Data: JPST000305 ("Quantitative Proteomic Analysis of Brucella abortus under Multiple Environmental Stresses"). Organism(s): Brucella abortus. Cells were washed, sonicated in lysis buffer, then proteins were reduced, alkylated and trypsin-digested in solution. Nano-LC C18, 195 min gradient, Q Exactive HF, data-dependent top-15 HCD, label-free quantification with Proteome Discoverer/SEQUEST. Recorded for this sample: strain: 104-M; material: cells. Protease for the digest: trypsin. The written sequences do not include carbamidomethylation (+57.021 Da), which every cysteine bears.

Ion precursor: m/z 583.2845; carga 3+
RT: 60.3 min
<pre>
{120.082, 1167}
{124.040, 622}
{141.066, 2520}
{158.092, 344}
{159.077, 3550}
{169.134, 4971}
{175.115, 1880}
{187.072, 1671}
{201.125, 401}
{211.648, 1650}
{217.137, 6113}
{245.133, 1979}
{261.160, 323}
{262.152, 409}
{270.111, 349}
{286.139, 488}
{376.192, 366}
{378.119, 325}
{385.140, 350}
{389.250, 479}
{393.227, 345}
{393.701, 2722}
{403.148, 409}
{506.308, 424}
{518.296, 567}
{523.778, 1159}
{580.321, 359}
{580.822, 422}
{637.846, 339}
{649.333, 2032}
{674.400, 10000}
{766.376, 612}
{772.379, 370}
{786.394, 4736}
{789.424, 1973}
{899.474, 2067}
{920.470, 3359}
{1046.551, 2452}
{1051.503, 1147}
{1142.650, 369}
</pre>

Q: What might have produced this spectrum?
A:
#1 GEGTEDIFIHMETLR 99%

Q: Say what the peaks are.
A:
- F immonium, 120.082
- y1-NH3, 158.092
- a2, 159.077
- b2, 187.072
- y3, 389.250
- y6(2+), 393.701
- int(GTED), 403.148
- y4, 518.296
- y8(2+), 523.778
- y9(2+), 580.321
- y9(2+) 13C, 580.822
- y5, 649.333
- y13-H2O(2+), 772.379
- y6, 786.394
- y7, 899.474
- y8, 1046.551
Further peaks fit a co-eluting peptide: IMMDPALFAR (2+, m/z 582.80): b2 245.133, y3 393.227, y4 506.308, y6 674.400, y7 789.424, y8 920.470, y9 1051.503